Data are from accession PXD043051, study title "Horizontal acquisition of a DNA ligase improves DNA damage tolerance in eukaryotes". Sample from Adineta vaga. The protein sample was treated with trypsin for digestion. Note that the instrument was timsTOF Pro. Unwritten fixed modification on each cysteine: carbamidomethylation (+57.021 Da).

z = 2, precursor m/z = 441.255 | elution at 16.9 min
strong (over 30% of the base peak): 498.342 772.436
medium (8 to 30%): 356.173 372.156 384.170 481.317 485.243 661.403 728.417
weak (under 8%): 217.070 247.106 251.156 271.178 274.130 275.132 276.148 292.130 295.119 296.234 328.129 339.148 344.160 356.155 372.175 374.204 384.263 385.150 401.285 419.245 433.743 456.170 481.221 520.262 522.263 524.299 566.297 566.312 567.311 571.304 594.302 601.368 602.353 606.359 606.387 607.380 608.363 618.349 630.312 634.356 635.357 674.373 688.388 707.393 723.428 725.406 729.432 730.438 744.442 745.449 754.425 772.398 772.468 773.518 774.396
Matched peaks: 401.29: y3 +LIR, 498.34: y4 +P, 661.40: y5 +Y, 744.44: y6 +T(-18.01), 384.17: b3 +HT(-18.01)Y, 481.22: b4 +P, 594.30: b5 +L, 707.39: b6 +I, 271.18: y2-NH3, 384.26: y3-NH3, 481.32: y4-NH3, 356.17: a3, 566.31: a5, 344.16: int T(-18.01)YP
Top candidate: HT(-18.01)YPLIR (90%)
Molecular formula: C42H64N12O9 | Intensity explained: 33% | Stretches of unproven order: none